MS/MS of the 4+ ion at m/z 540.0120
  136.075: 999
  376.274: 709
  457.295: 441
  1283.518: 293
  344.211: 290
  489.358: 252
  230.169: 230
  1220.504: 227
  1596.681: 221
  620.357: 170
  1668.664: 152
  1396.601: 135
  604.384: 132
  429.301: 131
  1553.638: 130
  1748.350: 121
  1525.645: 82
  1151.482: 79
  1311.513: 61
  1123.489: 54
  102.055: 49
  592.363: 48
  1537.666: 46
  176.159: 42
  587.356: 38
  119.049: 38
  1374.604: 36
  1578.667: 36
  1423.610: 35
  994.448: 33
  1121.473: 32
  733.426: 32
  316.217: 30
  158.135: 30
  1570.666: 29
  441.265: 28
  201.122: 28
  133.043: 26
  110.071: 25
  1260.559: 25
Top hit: [+229.1629]-NLYYNSEC[+57.0215]IEDIK[+229.1629] + a calcium ion in place of two protons (+37.947 Da) (site open) (prob. 90%)
Taxon: Nematostella vectensis
Precursor neutral mass: 2156.019 Da
Annotated peaks: imm Y at 136.075; y1 at 376.274; b2 at 457.295; a8 at 1283.518; b1 at 344.211; y2 at 489.358; intact tag at 230.169; b3 at 620.357; b11 at 1668.664; y3 at 604.384; a2 at 429.301; b10 at 1553.638; a10 at 1525.645; b7 at 1151.482; b8 at 1311.513; a7 at 1123.489; imm E at 102.055; a3 at 592.363; y10 at 1537.666; y3-NH3 at 587.356; y9 at 1374.604; y4 at 733.426; a1 at 316.217; imm C(cam) at 133.043; y8 at 1260.559

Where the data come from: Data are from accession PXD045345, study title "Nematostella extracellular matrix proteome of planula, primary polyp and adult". Source species: Nematostella vectensis. Sample details: material: decellularized mesoglea (extracellular matrix). The digestion used trypsin. Acquisition instrument: Q Exactive.